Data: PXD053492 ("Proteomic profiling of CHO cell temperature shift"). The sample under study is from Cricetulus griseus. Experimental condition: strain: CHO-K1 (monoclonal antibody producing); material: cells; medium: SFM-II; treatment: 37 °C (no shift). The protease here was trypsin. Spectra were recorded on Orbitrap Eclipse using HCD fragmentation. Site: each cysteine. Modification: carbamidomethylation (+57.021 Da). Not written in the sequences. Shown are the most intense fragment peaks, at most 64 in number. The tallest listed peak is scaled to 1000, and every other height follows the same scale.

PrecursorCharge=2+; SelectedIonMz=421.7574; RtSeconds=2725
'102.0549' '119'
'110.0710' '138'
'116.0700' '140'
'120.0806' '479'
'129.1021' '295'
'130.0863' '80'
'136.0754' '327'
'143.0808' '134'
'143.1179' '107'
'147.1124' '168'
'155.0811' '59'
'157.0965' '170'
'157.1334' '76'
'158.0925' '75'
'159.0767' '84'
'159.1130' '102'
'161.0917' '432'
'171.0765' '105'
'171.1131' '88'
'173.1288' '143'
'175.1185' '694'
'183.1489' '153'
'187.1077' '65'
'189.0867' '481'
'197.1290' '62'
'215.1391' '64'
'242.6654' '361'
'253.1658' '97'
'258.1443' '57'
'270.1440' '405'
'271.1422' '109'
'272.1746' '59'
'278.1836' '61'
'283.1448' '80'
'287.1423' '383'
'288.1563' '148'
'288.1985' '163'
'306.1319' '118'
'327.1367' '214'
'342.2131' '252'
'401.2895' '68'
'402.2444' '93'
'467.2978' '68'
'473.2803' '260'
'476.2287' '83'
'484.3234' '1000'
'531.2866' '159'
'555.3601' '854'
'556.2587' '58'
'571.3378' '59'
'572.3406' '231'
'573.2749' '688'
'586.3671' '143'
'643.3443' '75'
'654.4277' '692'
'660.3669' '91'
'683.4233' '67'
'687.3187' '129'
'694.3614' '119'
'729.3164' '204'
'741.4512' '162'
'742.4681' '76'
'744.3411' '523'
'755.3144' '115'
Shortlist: {"TLLKDPR": "fairly high"}
Chemical formula: C37H67N11O11
Precursor mass error: -2.3 ppm
Explained intensity: 9%
Cleavages seen: 4 of 6
Precursor neutral mass: 841.500 Da
Fragment assignments:
* 158.0925 = y1-NH3
* 175.1185 = y1
* 197.1290 = b2-H2O
* 215.1391 = b2
* 272.1746 = y2
* 571.3378 = b5
* 741.4512 = y6